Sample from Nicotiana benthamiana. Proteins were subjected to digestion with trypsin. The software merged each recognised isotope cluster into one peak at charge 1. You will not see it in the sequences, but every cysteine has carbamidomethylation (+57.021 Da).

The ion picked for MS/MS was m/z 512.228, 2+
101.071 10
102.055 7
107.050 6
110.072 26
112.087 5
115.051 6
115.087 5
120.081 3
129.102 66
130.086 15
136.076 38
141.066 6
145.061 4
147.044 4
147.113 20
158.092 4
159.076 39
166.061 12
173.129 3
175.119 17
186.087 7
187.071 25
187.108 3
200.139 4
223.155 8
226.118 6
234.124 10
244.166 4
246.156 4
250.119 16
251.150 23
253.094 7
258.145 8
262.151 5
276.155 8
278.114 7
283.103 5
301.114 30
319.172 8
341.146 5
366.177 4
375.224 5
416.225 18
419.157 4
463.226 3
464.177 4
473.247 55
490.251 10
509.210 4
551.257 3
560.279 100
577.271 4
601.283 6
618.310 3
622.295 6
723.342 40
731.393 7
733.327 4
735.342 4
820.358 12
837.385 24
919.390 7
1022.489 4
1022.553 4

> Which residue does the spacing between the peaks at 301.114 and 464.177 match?
The observed gap, 163.063, agrees with the residue mass of tyrosine (Y), 163.063.

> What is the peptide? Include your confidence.
* DANYSGPGSR (very high, 99%)

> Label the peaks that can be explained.
112.087 (immonium R-17); 136.076 (immonium Y); 145.061 (SG internal); 158.092 (y1-17); 159.076 (a2); 175.119 (y1); 186.087 (AN internal); 187.071 (b2); 250.119 (NY-28 internal); 262.151 (y2); 278.114 (NY internal); 283.103 (b3-18); 301.114 (b3); 319.172 (y3); 416.225 (y4); 464.177 (b4); 473.247 (y5); 560.279 (y6); 723.342 (y7); 820.358 (y8-17); 837.385 (y8)

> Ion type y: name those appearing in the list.
y1, y2, y3, y4, y5, y6, y7 and y8.

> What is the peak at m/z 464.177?
m/z 464.177, ion b4, the first 4 residues (DANY), charge 1+.

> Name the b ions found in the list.
b2, b3 and b4.